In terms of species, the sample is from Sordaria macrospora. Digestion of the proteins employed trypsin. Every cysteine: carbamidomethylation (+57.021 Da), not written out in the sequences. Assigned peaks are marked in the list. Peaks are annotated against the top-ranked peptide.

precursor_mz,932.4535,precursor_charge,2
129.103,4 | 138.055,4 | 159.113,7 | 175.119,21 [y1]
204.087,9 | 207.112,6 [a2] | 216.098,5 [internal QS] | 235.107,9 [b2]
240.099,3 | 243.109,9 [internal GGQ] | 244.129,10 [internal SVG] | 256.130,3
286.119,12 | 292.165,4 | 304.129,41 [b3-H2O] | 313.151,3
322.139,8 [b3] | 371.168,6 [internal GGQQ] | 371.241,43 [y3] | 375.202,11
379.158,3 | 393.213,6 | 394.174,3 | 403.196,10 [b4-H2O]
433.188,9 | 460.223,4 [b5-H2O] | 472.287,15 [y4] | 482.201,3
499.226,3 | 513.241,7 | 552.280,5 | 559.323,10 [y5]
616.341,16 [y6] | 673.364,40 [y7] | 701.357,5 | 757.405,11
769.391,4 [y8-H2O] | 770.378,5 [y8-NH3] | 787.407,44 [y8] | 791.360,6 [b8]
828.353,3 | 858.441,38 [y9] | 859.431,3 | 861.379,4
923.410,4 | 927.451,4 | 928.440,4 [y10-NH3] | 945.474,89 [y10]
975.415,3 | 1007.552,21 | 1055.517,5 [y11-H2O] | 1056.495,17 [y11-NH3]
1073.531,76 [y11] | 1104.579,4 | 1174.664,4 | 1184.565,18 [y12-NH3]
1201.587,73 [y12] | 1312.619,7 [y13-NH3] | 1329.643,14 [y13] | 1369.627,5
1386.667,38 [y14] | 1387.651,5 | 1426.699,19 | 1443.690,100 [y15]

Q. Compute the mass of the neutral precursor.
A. The calculation (m/z − 1.00728) × 2 returns 1862.892 Da.

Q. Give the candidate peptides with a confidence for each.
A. FSSVGGQQQSANGGSTPVR
Certainty: confident, 99%